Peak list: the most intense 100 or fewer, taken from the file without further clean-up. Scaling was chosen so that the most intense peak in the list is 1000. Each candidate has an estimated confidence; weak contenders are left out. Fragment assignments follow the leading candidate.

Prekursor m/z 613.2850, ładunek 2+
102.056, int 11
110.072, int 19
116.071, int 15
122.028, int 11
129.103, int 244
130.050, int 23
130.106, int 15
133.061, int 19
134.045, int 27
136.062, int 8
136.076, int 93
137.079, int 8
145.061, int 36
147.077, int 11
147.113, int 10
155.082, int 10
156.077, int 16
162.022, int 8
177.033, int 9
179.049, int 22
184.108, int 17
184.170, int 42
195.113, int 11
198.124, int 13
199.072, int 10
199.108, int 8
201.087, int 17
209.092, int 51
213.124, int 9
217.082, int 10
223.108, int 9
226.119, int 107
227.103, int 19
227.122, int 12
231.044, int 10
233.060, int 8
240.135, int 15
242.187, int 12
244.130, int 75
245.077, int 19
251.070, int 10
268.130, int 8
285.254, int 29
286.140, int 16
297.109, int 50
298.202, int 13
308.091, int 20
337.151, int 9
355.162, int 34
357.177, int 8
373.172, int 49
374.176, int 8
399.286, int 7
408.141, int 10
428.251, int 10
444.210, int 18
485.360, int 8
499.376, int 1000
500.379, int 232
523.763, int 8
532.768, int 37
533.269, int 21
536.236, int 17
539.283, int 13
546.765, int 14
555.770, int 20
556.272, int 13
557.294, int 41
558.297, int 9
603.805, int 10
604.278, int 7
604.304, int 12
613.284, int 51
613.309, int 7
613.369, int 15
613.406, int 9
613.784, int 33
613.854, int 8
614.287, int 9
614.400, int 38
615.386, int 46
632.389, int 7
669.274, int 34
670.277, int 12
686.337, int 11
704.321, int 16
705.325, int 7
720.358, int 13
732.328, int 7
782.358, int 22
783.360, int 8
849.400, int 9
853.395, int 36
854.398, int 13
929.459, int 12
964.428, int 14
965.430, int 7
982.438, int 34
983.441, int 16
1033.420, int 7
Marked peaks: 102.056: imm. E; 134.045: y1+; 136.076: imm. Y; 137.079: imm. Y 13C; 226.119: b2-H2O+; 227.103: b2-NH3+; 227.122: b2-H2O+ 13C; 244.130: b2+; 297.109: y2+; 355.162: b3-H2O+; 373.172: b3+; 374.176: b3+ 13C; 408.141: y3-H2O+; 428.251: internal ALKD; 444.210: b4+; 536.236: internal KDEY; 539.283: b5-H2O+; 546.765: b9++; 555.770: y9++; 556.272: y9++ 13C; 557.294: b5+; 558.297: b5+ 13C; 604.278: p-H2O++; 613.284: p++; 669.274: y5+; 670.277: y5+ 13C; 782.358: y6+; 783.360: y6+ 13C; 853.395: y7+; 854.398: y7+ 13C; 929.459: b8+; 964.428: y8-H2O+; 965.430: y8-H2O+ 13C; 982.438: y8+; 983.441: y8+ 13C
Sequence: DKEALKDEYD (prob. 99%)
Modifications: none | Theoretical neutral mass: 1224.5510 Da | Explained intensity: 28% | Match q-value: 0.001 | Source protein: Membrane-associated progesterone receptor component 1 (Pgrmc1, O55022) | Position in protein: 131-140 | Measured neutral mass: 1224.555 Da

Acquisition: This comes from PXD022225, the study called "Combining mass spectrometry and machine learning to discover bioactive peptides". The sample was prepared from Mus musculus. Sample conditions: material: liver; strain: C57BL/KS; genotype: Lepr db/+; health: lean control; time: age 15 weeks. Was there a digestion step? No, the peptides were measured without protease treatment. Frag. method: HCD.